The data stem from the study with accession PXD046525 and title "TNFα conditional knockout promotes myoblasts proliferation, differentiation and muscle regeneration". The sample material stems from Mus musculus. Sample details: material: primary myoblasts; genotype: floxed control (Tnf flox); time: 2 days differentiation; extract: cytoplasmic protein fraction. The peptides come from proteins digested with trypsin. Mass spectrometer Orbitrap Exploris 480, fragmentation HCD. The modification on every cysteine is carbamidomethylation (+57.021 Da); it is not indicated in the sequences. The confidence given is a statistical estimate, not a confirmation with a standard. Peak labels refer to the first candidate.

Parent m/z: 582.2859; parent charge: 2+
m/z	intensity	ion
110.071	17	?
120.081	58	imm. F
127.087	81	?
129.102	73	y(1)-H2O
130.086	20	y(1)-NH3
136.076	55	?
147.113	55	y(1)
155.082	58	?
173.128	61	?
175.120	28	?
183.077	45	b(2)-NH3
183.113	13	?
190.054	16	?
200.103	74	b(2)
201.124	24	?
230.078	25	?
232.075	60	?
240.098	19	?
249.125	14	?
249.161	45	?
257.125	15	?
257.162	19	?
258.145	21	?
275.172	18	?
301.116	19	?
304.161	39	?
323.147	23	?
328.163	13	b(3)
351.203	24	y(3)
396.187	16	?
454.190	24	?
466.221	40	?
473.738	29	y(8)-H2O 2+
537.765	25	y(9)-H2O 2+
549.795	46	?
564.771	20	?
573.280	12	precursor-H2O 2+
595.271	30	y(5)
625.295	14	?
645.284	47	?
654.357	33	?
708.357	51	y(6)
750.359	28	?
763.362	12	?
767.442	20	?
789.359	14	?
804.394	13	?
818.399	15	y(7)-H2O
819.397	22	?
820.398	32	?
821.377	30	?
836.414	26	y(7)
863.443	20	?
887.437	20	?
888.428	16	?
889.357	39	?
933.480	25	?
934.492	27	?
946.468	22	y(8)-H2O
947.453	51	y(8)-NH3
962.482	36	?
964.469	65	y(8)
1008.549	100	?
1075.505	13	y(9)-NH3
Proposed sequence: AQQQLEN[Deamidated]GFK [fairly confident]
Calculated monoisotopic mass: 1162.5619 Da; Explained intensity: 34%; Backbone bonds with an ion: 6 of 9; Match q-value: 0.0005; Taxon: Mus musculus; Measured neutral mass: 1162.557 Da; Residues the ladder does not order: A1-Q2, E6-N7, G8-F9